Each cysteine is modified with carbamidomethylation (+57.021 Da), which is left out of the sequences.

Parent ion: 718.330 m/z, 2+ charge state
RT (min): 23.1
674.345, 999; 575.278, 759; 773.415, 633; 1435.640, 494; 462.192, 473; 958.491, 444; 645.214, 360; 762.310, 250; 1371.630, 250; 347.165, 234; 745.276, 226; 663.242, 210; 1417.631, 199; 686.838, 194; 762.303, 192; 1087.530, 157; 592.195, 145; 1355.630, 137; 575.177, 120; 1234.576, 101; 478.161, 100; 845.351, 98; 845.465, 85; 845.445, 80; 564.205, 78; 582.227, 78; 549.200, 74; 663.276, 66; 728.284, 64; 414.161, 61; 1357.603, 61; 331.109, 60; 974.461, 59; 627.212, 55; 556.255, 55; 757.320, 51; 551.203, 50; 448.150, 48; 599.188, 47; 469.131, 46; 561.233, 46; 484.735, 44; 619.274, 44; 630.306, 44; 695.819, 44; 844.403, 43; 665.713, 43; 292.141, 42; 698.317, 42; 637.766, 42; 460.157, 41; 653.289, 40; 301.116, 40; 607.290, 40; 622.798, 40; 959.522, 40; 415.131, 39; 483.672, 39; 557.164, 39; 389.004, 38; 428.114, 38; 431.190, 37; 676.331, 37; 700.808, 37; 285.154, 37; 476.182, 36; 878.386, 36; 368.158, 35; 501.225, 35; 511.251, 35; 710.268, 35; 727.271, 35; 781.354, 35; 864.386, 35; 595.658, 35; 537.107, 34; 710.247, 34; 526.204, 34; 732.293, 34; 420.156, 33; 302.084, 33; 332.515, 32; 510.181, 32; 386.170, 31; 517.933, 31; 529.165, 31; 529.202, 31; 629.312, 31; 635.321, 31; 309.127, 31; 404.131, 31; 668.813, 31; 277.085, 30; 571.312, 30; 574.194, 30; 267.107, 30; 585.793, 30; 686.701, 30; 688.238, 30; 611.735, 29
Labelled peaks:
ion	m/z
y6	674.35
y5	575.28
y7	773.42
prec	1435.64
y4	462.19
y9	958.49
b8	762.31
y3	347.17
b8-NH3	745.28
b7	663.24
y10	1087.53
b6	592.20
b6-NH3	575.18
y11	1234.58
b5	478.16
a6	564.21
b5-CH4SO	414.16
b4-H2O	331.11
b10	974.46
b5-H2O	460.16
int NAV	285.15
int M(+15.99)E	277.09
b6-H2O	574.19
Rank 1: GGSM(+15.99)ENAVVIDGDR 99%
Modified residues: oxidation on M4
Chemical formula: C56H94N18O24S
Calculated monoisotopic mass: 1434.6409 Da
Matched intensity: 57%
Bonds covered: 9 of 13
Source protein: UDP-3-O-acyl-N-acetylglucosamine deacetylase (lpxC, A0A0H3C9F2)
Location: 212-225
Measured neutral mass: 1434.645 Da
Residues whose order the peaks leave open: G1-S3, G12-R14

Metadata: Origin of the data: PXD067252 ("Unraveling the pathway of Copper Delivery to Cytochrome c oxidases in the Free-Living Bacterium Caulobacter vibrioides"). This sample is of Caulobacter vibrioides NA1000 origin. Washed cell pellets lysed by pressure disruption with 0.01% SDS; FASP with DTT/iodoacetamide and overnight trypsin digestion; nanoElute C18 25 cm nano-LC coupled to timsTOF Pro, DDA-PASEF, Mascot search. Experimental condition: strain: NA1000; material: whole cells. Digest: trypsin. The instrument was timsTOF Pro.